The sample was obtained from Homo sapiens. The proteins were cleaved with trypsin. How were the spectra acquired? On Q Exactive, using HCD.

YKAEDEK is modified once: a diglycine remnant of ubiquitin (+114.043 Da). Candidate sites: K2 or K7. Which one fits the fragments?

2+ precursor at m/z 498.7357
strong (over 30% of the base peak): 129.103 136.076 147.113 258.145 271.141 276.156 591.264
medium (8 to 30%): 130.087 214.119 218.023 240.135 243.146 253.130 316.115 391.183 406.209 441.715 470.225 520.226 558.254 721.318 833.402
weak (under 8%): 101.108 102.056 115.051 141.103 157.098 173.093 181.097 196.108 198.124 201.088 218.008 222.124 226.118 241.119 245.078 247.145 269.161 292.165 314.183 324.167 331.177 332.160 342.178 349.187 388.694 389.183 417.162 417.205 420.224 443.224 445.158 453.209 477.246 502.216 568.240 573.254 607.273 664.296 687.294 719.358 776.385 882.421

Answer: K2 (YK[GG]AEDEK). K2 fits y1 at 147.113, y2 at 276.156 and y5 at 591.264; the alternative, K7, fails to.

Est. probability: 0.99
Peak identities:
147.113,y1
276.156,y2
391.183,y3
520.226,y4
591.264,y5
833.402,y6
417.205,y6^2
406.209,b2
477.246,b3
721.318,b5
129.103,y1-H2O
130.087,y1-NH3
258.145,y2-H2O
502.216,y4-H2O
573.254,y5-H2O
389.183,b2-NH3
173.093,internal AE-CO
201.088,internal AE
245.078,internal ED
314.183,internal K[GG]A
316.115,internal AED
443.224,internal K[GG]AE
445.158,internal AEDE
558.254,internal K[GG]AED
101.108,imm K
102.056,imm E
136.076,imm Y